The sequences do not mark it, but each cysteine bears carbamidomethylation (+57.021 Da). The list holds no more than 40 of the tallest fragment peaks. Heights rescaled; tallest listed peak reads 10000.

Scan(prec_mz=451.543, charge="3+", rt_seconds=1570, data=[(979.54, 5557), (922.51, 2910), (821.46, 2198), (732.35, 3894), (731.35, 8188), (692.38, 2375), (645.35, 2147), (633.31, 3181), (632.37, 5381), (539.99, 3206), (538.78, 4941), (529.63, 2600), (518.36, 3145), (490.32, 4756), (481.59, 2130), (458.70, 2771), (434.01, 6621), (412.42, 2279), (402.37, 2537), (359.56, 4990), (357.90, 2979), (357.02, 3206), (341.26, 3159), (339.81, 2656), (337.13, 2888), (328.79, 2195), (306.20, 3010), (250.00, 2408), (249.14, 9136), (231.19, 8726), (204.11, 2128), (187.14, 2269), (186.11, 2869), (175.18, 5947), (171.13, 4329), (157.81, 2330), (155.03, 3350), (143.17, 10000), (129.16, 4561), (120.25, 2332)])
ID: EFPGTEEEKMR
Assignment confidence: almost certain
Other candidates: none in contention
Modifications: none; Calculated monoisotopic mass: 1351.6078 Da; Share of listed intensity explained: 32%; Bonds covered: 7 of 10; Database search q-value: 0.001; Protein match: ABC transporter F family member 1 (ABCF1, Q9FJH6); Position in protein: 469-479; Organism: Arabidopsis thaliana
Peak annotations:
m/z 120.25: imm F
m/z 175.18: y1
m/z 249.14: a2
m/z 306.20: y2
m/z 359.56: y9(3+)
m/z 402.37: y6-H2O(2+)
m/z 490.32: y8(2+)
m/z 538.78: y9(2+)
m/z 692.38: y5
m/z 821.46: y6
m/z 922.51: y7
m/z 979.54: y8

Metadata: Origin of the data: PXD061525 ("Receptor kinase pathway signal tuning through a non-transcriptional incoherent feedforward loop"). The sample was prepared from Arabidopsis thaliana. The sample: treatment: CLE45 peptide; material: seedlings; dose: 20 nM; time: 2 h treatment; extract: anti-GFP immunoprecipitate, MAKR5 gel band 60-100 kDa. The proteins were cleaved with trypsin. Instrument: Orbitrap Fusion. Low-resolution MS/MS; allow 0.5 m/z on fragment masses.